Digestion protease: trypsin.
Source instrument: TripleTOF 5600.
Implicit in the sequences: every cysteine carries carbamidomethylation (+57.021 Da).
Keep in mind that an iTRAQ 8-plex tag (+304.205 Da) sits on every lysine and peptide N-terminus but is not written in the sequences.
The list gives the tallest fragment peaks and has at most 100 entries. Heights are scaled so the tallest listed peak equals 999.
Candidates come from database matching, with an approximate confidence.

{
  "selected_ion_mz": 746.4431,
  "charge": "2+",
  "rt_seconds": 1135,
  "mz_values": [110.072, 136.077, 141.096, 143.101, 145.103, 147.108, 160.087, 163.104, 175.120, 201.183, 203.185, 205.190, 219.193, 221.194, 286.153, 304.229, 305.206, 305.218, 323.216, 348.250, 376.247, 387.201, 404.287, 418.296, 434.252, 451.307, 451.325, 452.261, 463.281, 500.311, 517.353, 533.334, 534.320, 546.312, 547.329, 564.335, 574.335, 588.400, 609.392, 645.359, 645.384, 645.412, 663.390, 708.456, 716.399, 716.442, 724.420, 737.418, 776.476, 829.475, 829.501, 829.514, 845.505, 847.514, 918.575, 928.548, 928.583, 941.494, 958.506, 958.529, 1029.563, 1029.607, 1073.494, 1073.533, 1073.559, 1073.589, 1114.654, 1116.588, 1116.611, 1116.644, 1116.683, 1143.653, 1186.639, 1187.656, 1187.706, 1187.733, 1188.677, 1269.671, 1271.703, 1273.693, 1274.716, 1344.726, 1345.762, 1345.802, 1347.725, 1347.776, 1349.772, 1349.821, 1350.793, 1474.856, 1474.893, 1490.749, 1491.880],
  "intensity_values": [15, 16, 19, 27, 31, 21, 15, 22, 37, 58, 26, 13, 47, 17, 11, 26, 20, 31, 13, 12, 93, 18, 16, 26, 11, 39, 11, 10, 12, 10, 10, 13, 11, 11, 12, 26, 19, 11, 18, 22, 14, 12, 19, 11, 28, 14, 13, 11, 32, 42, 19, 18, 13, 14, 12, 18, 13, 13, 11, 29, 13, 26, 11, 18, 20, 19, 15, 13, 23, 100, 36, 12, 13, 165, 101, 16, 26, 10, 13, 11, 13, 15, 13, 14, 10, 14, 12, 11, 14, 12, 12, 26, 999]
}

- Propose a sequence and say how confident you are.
  ASTVIAAGLTQR, very strong

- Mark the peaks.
  175.120 (y1), 574.335 (y5), 645.359 (y6), 716.399 (y7), 829.501 (y8), 928.548 (y9), 1029.607 (y10), 1116.644 (y11), 376.247 (b1), 463.281 (b2), 564.335 (b3), 663.390 (b4), 776.476 (b5), 847.514 (b6), 286.153 (y2-17), 387.201 (y3-17), 546.312 (b3-18), 645.384 (b4-18), 829.514 (b6-18), 348.250 (a1), 1491.880 (parent)
Probable second peptide in the scan: VIAQEIDNSNGSVSAK (3+, m/z 747.42): 588.400 (b3), 708.456 (y4), 845.505 (b5), 1187.656 (b8)